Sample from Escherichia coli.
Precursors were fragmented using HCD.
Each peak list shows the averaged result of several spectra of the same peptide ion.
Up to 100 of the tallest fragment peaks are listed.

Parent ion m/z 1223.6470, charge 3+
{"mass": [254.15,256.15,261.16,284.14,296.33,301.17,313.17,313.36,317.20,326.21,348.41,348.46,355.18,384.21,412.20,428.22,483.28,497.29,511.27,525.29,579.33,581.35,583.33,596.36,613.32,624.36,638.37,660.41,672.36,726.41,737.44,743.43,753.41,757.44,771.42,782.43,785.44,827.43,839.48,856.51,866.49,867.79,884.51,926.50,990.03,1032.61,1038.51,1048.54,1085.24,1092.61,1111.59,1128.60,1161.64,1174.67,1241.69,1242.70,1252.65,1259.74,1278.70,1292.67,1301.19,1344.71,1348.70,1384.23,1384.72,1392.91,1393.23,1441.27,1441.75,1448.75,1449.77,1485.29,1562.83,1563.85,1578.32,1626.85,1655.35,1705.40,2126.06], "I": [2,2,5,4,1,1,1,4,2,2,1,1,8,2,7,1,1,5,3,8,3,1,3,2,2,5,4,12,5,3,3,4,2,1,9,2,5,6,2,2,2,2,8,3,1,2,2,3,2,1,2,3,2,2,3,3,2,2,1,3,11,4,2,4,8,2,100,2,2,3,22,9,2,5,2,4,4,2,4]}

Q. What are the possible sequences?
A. {"LFVGPWALPSPPWGSVWLDRESVLFGDSTLALR": "almost certain"}

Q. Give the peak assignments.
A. 1393.23 = y25^2+, 1449.77 = y26^2+, 660.41 = y6, 1301.19 = y23^2+, 1485.29 = y27^2+, 771.42 = b7, 355.18 = internal-PWA, 1384.72 = y25-NH3^2+, 884.51 = b8, 412.20 = internal-GPWA, 261.16 = b2, 1563.85 = y14, 1344.71 = y24^2+, 1384.23 = y25-H2O^2+, 1626.85 = y29^2+, 284.14 = internal-PW, 1655.35 = y30^2+, 743.43 = a7, 1292.67 = y23-NH3^2+, 866.49 = b8-H2O, 856.51 = a8, 256.15 = internal-PW-CO, 782.43 = y14^2+, 753.41 = b7-H2O, 1174.67 = y11-NH3, 1578.32 = y28^2+, 1252.65 = y22^2+, 1441.75 = y26-NH3^2+ 13C, 1441.27 = y26-NH3^2+, 254.15 = internal-VGP, 1278.70 = y12, 757.44 = y7-H2O, 1092.61 = y10

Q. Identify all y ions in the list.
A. y6, y10, y12, y14, y22, y23, y24, y25, y26, y27, y28, y29 and y30.

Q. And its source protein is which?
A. Tat proofreading chaperone DmsD (dmsD, P69853), residues 75 to 107.

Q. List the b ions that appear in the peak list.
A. b2, b7 and b8.